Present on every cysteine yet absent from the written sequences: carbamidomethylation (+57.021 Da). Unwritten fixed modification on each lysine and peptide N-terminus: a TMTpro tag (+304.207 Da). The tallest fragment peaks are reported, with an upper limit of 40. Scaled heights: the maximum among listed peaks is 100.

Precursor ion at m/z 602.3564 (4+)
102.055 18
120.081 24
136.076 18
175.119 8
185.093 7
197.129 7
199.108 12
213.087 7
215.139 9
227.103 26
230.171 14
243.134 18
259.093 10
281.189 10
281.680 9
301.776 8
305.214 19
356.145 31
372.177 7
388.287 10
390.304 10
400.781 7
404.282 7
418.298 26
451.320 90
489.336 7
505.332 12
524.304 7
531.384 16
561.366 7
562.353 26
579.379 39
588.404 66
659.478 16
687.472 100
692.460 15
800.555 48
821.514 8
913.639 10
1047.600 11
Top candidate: LLGVILEETSPEELQK
Posterior probability: 99%
Also possible: none
Modifications: only the fixed ones | Elemental formula: C96[13C]14H186N20[15N]4O34 | Calculated monoisotopic mass: 2405.3914 Da | Matched intensity: 82% | Backbone bonds with an ion: 10 of 15 | Observed mass: 2405.396 Da | Residues whose order the peaks leave open: E7-S10, P11-E13
Assigned peaks:
ion	m/z
immonium E	102.055
internal SP	185.093
internal PE-CO	199.108
internal LE-CO	215.139
internal PE	227.103
internal LE	243.134
internal EE	259.093
y2-NH3^2+	281.680
cleaved tag	305.214
internal PEE	356.145
internal LEE	372.177
a1	390.304
b1	418.298
y1	451.320
y6^2+	524.304
b2	531.384
y2-H2O	561.366
y2-NH3	562.353
y2	579.379
b3	588.404
a4	659.478
b4	687.472
y3	692.460
b5	800.555
b6	913.639
y6	1047.600

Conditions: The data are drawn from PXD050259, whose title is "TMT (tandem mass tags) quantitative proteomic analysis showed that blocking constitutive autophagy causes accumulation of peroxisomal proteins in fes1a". The origin of the sample is Arabidopsis thaliana. Recorded for this sample: material: seedlings; medium: MS solid medium. Proteins were digested with trypsin. Which instrument and fragmentation? Q Exactive HF and HCD.